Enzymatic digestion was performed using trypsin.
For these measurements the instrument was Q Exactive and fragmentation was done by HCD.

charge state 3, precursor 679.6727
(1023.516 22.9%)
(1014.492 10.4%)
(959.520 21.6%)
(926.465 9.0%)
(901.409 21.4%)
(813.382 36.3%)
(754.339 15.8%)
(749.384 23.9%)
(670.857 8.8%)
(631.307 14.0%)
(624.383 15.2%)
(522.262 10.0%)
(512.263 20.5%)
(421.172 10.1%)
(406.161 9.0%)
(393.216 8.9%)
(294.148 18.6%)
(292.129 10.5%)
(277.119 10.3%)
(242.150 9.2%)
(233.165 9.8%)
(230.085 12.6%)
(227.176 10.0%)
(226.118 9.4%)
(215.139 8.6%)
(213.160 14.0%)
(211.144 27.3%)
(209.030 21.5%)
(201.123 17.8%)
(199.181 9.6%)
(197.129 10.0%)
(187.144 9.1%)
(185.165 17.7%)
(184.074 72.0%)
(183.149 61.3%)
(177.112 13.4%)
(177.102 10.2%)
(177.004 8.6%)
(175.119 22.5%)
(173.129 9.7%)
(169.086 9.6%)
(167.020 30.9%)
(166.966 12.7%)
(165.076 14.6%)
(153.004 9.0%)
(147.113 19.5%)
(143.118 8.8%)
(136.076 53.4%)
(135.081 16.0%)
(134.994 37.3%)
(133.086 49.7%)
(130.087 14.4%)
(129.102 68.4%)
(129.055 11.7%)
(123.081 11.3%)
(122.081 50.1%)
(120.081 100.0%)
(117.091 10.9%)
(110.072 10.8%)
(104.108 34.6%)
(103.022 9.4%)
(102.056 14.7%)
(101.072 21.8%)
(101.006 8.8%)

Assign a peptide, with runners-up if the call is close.
GYKFEEFLPIYQEVM(ox)K - secure

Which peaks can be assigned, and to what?
147.113 y1, 294.148 y2, 393.216 y3, 522.262 y4, 813.382 y6, 926.465 y7, 1023.516 y8, 512.263 y8^2+, 754.339 b6, 901.409 b7, 1014.492 b8, 129.102 y1-18, 130.087 y1-17, 277.119 y2-17, 749.384 y6-64, 959.520 y8-64, 406.161 internal FEE, 421.172 internal YQE, 631.307 internal PIYQE, 101.072 immonium Q, 102.056 immonium E, 120.081 immonium F, 136.076 immonium Y

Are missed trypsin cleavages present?
Missed after K3; count 1.